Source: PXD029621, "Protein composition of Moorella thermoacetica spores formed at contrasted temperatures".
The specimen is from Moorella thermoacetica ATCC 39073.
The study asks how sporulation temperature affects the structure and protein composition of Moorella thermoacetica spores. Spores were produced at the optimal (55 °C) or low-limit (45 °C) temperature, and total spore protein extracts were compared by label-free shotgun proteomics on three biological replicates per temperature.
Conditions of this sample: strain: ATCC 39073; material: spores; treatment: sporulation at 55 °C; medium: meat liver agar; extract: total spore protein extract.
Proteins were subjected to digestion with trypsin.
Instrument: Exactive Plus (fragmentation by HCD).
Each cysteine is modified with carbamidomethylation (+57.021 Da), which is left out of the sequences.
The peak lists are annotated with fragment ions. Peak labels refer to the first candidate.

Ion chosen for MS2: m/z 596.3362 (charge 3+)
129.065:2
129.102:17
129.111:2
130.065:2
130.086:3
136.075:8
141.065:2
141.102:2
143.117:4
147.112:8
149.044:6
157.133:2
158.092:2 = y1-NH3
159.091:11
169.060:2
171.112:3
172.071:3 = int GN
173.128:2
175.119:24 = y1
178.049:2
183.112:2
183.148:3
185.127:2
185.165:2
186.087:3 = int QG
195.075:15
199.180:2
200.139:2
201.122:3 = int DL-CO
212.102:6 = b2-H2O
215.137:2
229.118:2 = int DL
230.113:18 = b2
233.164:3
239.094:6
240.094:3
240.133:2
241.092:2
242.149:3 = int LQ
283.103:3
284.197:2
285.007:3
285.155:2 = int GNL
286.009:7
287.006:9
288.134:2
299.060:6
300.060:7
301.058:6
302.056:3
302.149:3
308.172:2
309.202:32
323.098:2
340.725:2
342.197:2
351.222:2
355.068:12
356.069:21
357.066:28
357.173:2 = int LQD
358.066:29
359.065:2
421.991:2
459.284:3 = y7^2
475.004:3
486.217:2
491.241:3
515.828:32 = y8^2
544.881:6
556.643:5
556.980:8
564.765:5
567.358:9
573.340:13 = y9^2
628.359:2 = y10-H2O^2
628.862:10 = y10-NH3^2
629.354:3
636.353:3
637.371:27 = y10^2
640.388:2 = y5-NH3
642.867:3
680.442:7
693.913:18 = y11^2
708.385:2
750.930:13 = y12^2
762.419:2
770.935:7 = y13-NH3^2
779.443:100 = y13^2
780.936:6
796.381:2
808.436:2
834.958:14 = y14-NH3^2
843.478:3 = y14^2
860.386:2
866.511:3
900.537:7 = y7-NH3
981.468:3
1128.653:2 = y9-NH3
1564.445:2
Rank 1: TQGNLQDLFLNVLRR
Est. probability: 99%
Close rivals: n/a
Modified residues: none; Molecular formula: C78H131N25O23; Monoisotopic mass: 1785.9850 Da; Error: +1.0 ppm; Backbone bonds with an ion: 9 of 14